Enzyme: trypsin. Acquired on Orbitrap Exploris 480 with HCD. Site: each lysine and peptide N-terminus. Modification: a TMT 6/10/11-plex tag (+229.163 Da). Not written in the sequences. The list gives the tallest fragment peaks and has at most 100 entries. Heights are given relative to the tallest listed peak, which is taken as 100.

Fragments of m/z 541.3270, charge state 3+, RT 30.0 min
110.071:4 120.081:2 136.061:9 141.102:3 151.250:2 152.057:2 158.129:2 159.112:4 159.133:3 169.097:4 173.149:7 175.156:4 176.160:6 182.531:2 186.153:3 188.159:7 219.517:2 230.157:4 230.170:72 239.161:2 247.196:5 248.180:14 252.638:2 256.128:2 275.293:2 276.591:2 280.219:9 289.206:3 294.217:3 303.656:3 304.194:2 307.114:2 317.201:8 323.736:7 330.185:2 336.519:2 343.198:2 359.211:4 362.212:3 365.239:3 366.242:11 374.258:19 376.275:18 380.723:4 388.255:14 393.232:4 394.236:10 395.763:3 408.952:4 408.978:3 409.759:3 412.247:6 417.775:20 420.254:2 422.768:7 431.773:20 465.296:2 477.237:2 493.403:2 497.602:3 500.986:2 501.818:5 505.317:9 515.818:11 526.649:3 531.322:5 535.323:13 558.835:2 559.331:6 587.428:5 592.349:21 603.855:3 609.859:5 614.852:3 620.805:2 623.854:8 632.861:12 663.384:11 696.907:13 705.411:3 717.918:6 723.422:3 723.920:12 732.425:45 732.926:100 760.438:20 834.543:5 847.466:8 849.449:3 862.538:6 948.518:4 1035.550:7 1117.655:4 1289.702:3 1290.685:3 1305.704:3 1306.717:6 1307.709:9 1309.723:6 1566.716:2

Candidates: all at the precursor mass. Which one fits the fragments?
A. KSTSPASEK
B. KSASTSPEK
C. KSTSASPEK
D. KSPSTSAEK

Answer: A
Matched b and y fragment ions: 18 for A, 9 for B, 15 for C and 10 for D.

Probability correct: 99%
Fragment annotation:
  230.170 whole tag
  592.349 y3
  760.438 y5
  431.773 b4(2+)
  376.275 y1
  388.255 b3(2+)
  535.323 prec-H2O(3+)
  515.818 b6(2+)
  663.384 y4
  505.317 y2
  623.854 b8(2+)
  847.466 y6
  422.768 b4-H2O(2+)
  1035.550 y8
  559.331 b7(2+)
  862.538 b4
  834.543 a4
  587.428 b1
  948.518 y7
  380.723 y5(2+)
  1117.655 b7
  294.217 b1(2+)
  614.852 b8-H2O(2+)
  256.128 SPA internal